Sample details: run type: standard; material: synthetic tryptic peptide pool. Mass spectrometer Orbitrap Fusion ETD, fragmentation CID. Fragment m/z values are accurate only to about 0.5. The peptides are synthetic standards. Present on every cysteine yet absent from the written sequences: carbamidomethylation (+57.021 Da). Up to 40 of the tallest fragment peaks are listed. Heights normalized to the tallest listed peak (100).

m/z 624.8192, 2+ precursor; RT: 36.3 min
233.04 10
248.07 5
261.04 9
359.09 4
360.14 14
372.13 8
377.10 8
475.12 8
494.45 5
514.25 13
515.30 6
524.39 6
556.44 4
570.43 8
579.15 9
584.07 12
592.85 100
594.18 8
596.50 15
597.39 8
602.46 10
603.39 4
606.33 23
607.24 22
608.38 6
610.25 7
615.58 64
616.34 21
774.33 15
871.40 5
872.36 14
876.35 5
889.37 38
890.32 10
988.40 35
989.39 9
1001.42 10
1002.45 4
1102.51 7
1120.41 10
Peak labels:
233.04	a2
248.07	y2
261.04	b2
359.09	y3-H2O
360.14	b3
377.10	y3
475.12	b4
514.25	y4
515.30	y4 M+1
594.18	a5
610.25	y5-NH3
615.58	precursor-H2O++
774.33	y6
871.40	y7-H2O
872.36	b7
889.37	y7
890.32	y7 M+1
988.40	y8
989.39	y8 M+1
1001.42	b8
1002.45	b8 M+1
1102.51	b9
Best match: M(ox)LVDFLHETK
Confidence in the match: 0.99
Modified residues: oxidation on M1
Theoretical neutral mass: 1247.6220 Da
Bond coverage: 7 of 9
Neutral mass: 1247.624 Da